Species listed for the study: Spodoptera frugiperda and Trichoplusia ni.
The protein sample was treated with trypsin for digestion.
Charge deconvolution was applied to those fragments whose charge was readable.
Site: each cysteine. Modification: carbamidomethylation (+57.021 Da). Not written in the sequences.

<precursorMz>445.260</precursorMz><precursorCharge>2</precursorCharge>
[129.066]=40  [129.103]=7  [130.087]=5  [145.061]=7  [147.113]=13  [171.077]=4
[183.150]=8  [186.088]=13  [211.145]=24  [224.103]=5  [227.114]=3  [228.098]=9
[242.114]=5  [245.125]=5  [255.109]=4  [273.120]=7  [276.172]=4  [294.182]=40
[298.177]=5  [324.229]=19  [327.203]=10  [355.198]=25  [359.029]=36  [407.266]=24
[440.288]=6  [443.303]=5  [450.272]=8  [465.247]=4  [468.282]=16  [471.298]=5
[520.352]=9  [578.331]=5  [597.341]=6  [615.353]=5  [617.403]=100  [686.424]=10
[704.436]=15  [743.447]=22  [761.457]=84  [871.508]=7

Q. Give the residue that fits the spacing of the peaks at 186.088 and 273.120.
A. It works out to 87.032, which fits serine (S) (residue mass 87.032).

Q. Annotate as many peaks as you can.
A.
617.403 → y5
761.457 → y7
294.182 → y2
129.066 → b2
355.198 → int. GSPL
211.145 → int. PL
407.266 → y3
743.447 → y7-H2O
324.229 → int. PLI
704.436 → y6
186.088 → b3
147.113 → y1
686.424 → y6-H2O
520.352 → y4
183.150 → int. PL-CO
145.061 → int. GS
129.103 → y1-H2O
273.120 → b4
471.298 → int. PLIF
224.103 → int. GSP-H2O
242.114 → int. GSP
298.177 → int. SPL
245.125 → a4
130.087 → y1-NH3
578.331 → b7-H2O
465.247 → b6-H2O
276.172 → y2-H2O
255.109 → b4-H2O

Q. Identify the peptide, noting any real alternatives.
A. GAGSPLIFK
Confidence: 99%